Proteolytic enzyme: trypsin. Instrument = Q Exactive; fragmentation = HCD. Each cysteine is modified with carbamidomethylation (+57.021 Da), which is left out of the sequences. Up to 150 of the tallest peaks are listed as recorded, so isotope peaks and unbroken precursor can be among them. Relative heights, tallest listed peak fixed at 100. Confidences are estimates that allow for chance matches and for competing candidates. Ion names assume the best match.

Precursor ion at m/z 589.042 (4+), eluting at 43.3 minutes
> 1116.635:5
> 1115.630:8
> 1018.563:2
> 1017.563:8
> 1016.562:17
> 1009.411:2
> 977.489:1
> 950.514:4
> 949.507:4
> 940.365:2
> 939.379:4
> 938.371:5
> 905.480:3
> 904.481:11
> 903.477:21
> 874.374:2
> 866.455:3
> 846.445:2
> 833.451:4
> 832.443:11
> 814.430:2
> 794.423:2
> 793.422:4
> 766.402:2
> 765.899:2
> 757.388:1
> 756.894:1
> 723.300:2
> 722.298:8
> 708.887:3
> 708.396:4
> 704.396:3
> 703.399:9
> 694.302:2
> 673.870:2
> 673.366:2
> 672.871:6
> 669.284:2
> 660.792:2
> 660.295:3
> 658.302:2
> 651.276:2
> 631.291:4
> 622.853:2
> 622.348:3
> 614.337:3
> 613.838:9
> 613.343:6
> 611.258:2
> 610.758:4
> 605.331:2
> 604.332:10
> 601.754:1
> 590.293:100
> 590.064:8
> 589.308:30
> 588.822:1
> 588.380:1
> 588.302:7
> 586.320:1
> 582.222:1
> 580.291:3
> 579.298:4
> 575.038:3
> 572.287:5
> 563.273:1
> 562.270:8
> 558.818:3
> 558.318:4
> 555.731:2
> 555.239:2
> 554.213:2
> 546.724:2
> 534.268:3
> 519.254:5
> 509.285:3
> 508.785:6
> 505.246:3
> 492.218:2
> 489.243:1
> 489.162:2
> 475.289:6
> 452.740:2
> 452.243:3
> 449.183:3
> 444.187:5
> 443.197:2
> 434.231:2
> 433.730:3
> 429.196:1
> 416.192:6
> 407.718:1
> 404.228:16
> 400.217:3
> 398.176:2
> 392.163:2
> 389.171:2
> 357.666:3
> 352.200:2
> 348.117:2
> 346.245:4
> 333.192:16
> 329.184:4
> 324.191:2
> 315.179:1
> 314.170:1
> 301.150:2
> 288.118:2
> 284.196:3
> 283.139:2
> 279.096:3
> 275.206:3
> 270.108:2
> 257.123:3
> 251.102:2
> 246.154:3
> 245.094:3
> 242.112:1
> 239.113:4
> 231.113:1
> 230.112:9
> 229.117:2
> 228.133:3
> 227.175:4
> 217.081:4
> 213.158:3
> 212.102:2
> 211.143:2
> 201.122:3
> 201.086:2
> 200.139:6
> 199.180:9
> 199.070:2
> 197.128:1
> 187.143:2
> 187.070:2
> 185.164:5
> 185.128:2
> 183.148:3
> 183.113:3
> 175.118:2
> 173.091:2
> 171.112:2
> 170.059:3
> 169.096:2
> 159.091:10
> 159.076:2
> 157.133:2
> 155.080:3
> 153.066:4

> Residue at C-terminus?
Residue: lysine (K).

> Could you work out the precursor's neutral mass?
The neutral mass is 2352.139 Da, from (m/z − 1.00728) × 4.

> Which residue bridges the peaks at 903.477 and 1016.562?
Gap: 113.085 | Match: leucine or isoleucine (L/I) | Residue mass: 113.084

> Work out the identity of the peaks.
y2 = 275.206; y3 = 346.245; y4 = 475.289; y5 = 604.332; y6 = 703.399; y6^2+ = 352.200; y7 = 832.443; y8 = 903.477; y8^2+ = 452.243; y9 = 1016.562; y9^2+ = 508.785; y10 = 1115.630; y10^2+ = 558.318; y11^2+ = 622.348; y12^2+ = 672.871; y13^2+ = 708.396; y14^2+ = 765.899; b2 = 211.143; b4 = 505.246; b5 = 562.270; b6 = 722.298; b8 = 938.371; b9 = 1009.411; y5-H2O = 586.320; y7-H2O = 814.430; y7-H2O^2+ = 407.718; y11-H2O^2+ = 613.343; y11-NH3^2+ = 613.838; y14-H2O^2+ = 756.894; b6-CH4SO = 658.302; b8-CH4SO = 874.374; a2 = 183.148; a6 = 694.302; internal TDA-H2O = 270.108; internal ATQ-H2O = 283.139; internal VLA = 284.196; internal TDA = 288.118; internal ATQ = 301.150; internal LAE = 314.170; internal TQV = 329.184; internal PM(ox)F = 392.163; internal ATQV = 400.217; internal AEVE = 429.196; internal PM(ox)FG = 449.183; y8^2+ M+1 = 452.740; y9^2+ M+1 = 509.285; y10^2+ M+1 = 558.818; b5 M+1 = 563.273; y5 M+1 = 605.331; y11-NH3^2+ M+1 = 614.337; y11^2+ M+1 = 622.853; b6 M+1 = 723.300; y14^2+ M+1 = 766.402; y7 M+1 = 833.451; y8 M+1 = 904.481; y8 M+2 = 905.480; b8 M+1 = 939.379; y9 M+1 = 1017.563; y9 M+2 = 1018.563; y10 M+1 = 1116.635

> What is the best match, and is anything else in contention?
#1 LPM(ox)FGCTDATQVLAEVEEAKK [0.98]

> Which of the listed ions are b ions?
b2, b4, b5, b6, b8 and b9.

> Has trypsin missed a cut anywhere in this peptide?
1, C-terminal to K20.